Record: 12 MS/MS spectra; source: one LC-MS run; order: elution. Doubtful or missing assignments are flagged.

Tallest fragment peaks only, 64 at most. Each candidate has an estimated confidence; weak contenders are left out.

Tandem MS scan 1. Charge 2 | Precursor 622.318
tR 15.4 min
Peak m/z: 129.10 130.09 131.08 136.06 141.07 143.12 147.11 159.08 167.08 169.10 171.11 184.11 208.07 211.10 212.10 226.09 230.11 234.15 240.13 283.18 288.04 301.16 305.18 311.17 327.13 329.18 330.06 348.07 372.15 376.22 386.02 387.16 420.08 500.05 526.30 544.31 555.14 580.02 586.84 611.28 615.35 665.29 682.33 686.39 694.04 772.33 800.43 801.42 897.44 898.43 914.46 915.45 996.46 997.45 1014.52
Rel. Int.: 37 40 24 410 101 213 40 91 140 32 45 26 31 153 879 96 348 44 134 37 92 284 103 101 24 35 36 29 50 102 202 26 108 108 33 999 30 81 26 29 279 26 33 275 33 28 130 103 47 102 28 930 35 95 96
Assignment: no reliable match
Neutral mass: 1242.621 Da

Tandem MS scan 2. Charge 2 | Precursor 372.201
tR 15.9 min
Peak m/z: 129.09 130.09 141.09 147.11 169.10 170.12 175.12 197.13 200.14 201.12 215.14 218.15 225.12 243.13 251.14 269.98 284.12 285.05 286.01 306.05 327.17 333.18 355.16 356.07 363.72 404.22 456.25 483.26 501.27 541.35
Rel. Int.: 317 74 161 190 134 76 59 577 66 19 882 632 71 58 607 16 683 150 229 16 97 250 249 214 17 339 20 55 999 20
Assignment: ELPADAK 95%
Intensity explained: 73%
Backbone bonds with an ion: 5 of 6
Neutral mass: 742.387 Da
Annotation:
- 501.27: y5
- 215.14: a2
- 284.12: PAD internal
- 218.15: y2
- 251.14: y5^2+
- 404.22: y4
- 333.18: y3
- 355.16: PADA internal
- 147.11: y1
- 169.10: PA internal
- 130.09: y1-NH3
- 225.12: b2-H2O
- 200.14: y2-H2O
- 243.13: b2
- 483.26: y5-H2O
- 201.12: y2-NH3

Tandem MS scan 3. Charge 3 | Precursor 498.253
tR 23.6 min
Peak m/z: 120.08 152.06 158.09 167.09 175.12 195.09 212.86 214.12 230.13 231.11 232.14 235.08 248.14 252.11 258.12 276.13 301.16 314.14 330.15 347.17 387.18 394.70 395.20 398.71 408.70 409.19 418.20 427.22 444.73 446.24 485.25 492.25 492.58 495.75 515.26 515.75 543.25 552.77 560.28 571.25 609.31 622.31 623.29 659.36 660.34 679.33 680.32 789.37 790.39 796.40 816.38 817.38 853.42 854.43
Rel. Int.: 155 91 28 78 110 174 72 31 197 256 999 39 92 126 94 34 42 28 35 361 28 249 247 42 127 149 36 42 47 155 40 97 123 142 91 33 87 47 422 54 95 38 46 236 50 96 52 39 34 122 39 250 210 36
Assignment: not identified
Neutral mass: 1491.737 Da

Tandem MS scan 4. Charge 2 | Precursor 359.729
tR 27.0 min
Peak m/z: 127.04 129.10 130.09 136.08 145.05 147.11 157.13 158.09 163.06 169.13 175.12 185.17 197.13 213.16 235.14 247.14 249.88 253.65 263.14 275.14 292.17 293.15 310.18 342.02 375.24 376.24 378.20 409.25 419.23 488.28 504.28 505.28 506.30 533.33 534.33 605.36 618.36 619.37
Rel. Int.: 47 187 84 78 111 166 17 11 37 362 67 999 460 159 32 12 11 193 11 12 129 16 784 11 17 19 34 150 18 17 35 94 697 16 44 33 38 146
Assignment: unidentified
Neutral mass: 717.443 Da

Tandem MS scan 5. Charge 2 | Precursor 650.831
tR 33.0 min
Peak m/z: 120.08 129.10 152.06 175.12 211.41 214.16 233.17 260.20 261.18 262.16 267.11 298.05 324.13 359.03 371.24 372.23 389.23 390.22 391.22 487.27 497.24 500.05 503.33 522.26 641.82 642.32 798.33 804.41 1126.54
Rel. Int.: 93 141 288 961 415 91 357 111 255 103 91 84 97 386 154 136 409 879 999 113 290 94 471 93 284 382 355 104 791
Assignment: unknown
Neutral mass: 1299.647 Da

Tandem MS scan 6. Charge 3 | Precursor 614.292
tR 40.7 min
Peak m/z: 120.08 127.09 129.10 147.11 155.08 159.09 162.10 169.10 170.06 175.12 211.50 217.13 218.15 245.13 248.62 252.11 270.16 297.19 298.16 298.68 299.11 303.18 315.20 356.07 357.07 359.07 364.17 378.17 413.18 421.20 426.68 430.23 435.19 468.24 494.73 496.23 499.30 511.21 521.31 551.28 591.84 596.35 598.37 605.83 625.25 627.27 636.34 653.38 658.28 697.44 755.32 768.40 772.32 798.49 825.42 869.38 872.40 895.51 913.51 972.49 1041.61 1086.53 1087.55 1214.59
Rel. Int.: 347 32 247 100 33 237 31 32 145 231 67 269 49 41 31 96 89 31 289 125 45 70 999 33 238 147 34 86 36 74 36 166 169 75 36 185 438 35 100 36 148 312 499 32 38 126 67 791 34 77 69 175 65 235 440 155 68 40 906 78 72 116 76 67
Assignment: no reliable match
Neutral mass: 1839.854 Da

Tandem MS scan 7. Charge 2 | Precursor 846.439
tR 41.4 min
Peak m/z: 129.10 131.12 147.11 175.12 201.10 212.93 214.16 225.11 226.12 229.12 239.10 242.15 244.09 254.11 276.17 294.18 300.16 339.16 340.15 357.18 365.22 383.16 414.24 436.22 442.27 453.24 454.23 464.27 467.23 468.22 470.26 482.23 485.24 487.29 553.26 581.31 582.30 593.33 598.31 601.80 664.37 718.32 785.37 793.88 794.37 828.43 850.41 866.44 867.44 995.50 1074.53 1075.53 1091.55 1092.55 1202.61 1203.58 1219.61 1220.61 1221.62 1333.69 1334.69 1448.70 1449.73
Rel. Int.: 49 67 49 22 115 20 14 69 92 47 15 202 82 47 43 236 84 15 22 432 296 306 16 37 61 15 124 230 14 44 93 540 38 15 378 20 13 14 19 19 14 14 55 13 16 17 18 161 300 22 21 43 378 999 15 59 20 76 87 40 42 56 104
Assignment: unassigned
Neutral mass: 1690.863 Da

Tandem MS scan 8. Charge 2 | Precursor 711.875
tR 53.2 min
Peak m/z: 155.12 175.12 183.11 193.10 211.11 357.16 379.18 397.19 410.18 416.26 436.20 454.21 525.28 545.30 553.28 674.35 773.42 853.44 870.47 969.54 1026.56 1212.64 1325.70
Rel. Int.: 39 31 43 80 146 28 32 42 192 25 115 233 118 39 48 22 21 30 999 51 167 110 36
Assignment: unassigned
Neutral mass: 1421.735 Da

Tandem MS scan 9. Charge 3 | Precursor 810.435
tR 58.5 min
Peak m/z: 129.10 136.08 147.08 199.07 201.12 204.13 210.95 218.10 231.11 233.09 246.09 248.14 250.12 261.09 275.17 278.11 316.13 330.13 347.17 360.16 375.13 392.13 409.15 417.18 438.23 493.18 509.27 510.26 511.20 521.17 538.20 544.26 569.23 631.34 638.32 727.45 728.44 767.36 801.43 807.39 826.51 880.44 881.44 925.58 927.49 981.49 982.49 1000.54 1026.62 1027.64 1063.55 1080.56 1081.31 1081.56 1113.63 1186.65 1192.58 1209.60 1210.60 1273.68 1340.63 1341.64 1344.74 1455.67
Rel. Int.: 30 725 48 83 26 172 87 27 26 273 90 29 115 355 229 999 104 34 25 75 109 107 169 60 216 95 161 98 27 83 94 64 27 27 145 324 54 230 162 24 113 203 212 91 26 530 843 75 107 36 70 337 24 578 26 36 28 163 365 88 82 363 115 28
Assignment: unassigned
Neutral mass: 2428.283 Da
Seems to contain ions of: YNMEVTLEEAYAGK/2 at m/z 809.38, with y2 204.13, y3 275.17, b2 278.11, b3 409.15, y4 438.23, y5 509.27, b4 538.20, y6 638.32, y7 767.36, y8 880.44, y9 981.49, y10 1080.56, y11 1209.60, y12 1340.63

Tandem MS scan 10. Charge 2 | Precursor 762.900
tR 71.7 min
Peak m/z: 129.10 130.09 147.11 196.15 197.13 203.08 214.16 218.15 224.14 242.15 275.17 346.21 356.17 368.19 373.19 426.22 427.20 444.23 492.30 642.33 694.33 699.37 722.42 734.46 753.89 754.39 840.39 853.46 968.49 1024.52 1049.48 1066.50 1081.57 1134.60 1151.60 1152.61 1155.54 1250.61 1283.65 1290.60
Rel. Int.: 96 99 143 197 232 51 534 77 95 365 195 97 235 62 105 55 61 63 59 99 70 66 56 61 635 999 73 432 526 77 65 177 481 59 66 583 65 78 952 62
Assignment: none found
Neutral mass: 1523.785 Da

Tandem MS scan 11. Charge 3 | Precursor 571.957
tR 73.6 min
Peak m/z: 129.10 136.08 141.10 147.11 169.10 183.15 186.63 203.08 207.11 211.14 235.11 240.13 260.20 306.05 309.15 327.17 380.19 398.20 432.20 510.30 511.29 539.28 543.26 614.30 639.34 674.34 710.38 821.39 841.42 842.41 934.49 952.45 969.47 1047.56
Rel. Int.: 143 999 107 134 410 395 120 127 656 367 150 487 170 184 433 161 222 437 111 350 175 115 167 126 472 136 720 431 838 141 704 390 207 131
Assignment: no confident match
Neutral mass: 1712.849 Da

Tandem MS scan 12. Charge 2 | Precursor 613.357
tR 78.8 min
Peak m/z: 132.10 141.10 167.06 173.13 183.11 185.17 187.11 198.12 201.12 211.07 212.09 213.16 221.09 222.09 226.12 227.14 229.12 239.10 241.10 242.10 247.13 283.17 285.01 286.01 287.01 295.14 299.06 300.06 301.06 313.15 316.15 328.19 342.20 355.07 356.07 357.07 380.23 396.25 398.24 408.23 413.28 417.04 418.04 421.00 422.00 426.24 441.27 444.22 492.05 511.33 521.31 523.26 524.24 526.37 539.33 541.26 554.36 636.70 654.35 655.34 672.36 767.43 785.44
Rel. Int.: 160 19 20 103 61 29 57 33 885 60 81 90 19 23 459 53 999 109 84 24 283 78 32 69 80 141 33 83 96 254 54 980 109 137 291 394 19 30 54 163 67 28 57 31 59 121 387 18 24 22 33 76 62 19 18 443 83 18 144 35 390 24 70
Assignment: DLVILPQSLDL 85%
Intensity explained: 68%
Backbone bonds with an ion: 6 of 10
Neutral mass: 1224.699 Da
Annotation:
- 229.12: b2
- 328.19: b3
- 201.12: a2
- 226.12: PQ internal
- 541.26: PQSLD internal
- 672.36: y6
- 441.27: b4
- 247.13: y2
- 313.15: PQS internal
- 132.10: y1
- 654.35: y6-H2O
- 295.14: PQS-H2O internal
- 342.20: y3-H2O
- 213.16: LV internal
- 554.36: b5
- 785.44: y7
- 413.28: a4
- 316.15: SLD internal
- 198.12: PQ-CO internal
- 185.17: LV-CO internal
- 767.43: y7-H2O

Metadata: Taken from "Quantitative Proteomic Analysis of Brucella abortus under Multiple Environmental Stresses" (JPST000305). Sampled organism(s): Brucella abortus. Cells were washed, sonicated in lysis buffer, then proteins were reduced, alkylated and trypsin-digested in solution. Nano-LC C18, 195 min gradient, Q Exactive HF, data-dependent top-15 HCD, label-free quantification with Proteome Discoverer/SEQUEST. Experimental condition: strain: 104-M; material: cells. Digestion enzyme: trypsin.